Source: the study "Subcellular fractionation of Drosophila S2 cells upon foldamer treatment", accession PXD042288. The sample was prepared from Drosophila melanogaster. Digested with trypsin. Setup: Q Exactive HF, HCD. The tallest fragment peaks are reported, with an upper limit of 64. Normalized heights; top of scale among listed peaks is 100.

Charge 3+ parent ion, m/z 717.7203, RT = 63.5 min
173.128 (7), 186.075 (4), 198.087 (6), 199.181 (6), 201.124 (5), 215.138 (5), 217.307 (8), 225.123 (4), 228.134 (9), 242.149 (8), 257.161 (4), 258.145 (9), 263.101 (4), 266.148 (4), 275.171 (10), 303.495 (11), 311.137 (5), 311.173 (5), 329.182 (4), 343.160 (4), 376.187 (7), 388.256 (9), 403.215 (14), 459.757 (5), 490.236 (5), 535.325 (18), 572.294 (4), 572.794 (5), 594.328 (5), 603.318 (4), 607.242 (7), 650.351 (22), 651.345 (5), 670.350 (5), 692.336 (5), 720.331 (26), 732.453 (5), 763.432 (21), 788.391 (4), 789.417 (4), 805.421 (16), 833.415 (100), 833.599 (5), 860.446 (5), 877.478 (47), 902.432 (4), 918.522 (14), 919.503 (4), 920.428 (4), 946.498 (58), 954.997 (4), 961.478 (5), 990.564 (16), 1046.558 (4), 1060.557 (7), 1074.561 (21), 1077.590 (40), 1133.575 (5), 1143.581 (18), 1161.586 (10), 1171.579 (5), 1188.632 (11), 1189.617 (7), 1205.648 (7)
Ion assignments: 275.17 is y2 +QK; 388.26 is y3 +L; 535.33 is y4 +F; 650.35 is y5 +D; 763.43 is y6 +L; 877.48 is y7 +N; 990.56 is y8 +L; 1077.59 is y9 +S; 1205.65 is y10 +Q; 607.24 is b5; 720.33 is b6 +L; 833.42 is b7 +L; 946.50 is b8 +L; 1074.56 is b9 +Q; 1161.59 is b10 +S; 257.16 is y2-H2O; 258.15 is y2-NH3; 860.45 is y7-NH3; 1060.56 is y9-NH3; 1188.63 is y10-NH3; 594.33 is y10-H2O++; 1143.58 is b10-H2O; 572.29 is b10-H2O++; 572.79 is b10-NH3++; 692.34 is a6; 805.42 is a7; 1046.56 is a9; 173.13 is internal-SL-CO; 201.12 is internal-SL; 228.13 is internal-LN; 242.15 is internal-LQ; 263.10 is internal-DF; 311.17 is internal-LQS-H2O; 329.18 is internal-LQS; 343.16 is internal-NLD; 376.19 is internal-LDF
Candidate sequences:
#1 GYDRDLLLQSLNLDFLQK [0.99]
Elemental formula: C97H155N25O30; Theoretical neutral mass: 2150.1372 Da; Mass error: +0.9 ppm; Intensity explained: 78%; Cleavages seen: 12 of 17; Protein's organism: Drosophila melanogaster; Precursor neutral mass: 2150.139 Da; Residues the ladder does not order: G1-D5, Q17-K18